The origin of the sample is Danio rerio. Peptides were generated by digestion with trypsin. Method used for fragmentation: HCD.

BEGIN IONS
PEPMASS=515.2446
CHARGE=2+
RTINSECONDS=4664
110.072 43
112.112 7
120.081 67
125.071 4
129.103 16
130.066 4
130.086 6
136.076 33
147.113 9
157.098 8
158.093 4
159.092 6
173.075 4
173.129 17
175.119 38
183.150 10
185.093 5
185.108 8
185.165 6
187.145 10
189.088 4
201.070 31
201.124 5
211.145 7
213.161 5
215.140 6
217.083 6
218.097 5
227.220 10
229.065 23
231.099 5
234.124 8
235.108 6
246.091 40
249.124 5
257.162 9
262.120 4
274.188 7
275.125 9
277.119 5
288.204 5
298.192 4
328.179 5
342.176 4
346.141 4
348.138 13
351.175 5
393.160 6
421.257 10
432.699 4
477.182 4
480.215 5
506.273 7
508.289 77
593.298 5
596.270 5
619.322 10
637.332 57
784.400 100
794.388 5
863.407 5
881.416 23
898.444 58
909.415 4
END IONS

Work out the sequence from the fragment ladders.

A neutral mass of 1028.475 Da follows from the precursor at m/z 515.2446 with charge 2+.

We read the y series from the C-terminus, starting from water plus a proton (19.018):
y1 175.119: +156.101 = R
y2 274.188: +99.069 = V
y3 421.257: +147.069 = F
y4 508.289: +87.032 = S
y5 637.332: +129.043 = E
y6 784.400: +147.068 = F
y7 898.444: +114.044 = N
Difference between MH+ and the last y ion: 131.04 = M

b series | from N-terminus | start H+ (1.007):
b2 246.091: +245.084 = perhaps M + N (order unknown)
b3 393.160: +147.069 = F

Matched peptide: MNFESFVR. Calculated mass: 1028.475 Da.

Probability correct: 0.99
Annotated peaks:
120.081 → imm. F
158.093 → y1-NH3
175.119 → y1
189.088 → internal-ES-CO
217.083 → internal-ES
218.097 → a2
229.065 → b2-NH3
234.124 → internal-NF-CO
235.108 → internal-SF
246.091 → b2
249.124 → internal-FE-CO
257.162 → y2-NH3
262.120 → internal-NF
274.188 → y2
277.119 → internal-FE
393.160 → b3
421.257 → y3
508.289 → y4
619.322 → y5-H2O
637.332 → y5
784.400 → y6
881.416 → y7-NH3
898.444 → y7